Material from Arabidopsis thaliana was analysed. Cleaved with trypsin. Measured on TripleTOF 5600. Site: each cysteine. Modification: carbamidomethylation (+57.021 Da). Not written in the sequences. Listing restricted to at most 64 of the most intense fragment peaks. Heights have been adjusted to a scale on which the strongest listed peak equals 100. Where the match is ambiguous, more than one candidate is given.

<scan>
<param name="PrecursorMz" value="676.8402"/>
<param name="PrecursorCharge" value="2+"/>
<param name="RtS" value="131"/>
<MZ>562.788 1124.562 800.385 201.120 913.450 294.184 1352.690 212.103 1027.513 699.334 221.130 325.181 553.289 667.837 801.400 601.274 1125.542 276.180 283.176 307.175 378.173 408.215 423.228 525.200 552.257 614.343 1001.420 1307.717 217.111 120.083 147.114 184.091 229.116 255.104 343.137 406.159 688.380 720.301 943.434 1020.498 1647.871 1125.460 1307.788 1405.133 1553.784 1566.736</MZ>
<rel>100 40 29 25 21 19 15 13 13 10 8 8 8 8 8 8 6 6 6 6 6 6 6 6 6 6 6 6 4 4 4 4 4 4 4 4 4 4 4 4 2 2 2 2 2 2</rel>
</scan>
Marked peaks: 147.114 y1+; 294.184 y2+; 423.228 y3+; 552.257 y4+; 699.334 y5+; 800.385 y6+; 913.450 y7+; 1027.513 y8+; 1124.562 y9+; 562.788 y9++; 229.116 b2+; 553.289 b5+; 801.400 b7+; 201.120 a2+; 667.837 p-H2O++; 212.103 int(PN); 406.159 int(FEE); 120.083 Imm-F
Proposed peptide: DIPNLTFEEFK
Posterior probability: 0.99
Other candidates: nothing close
Modifications: none
Mass error: -0.1 ppm
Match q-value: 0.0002
Precursor neutral mass: 1351.666 Da
Residues the ladder does not order: D1-I2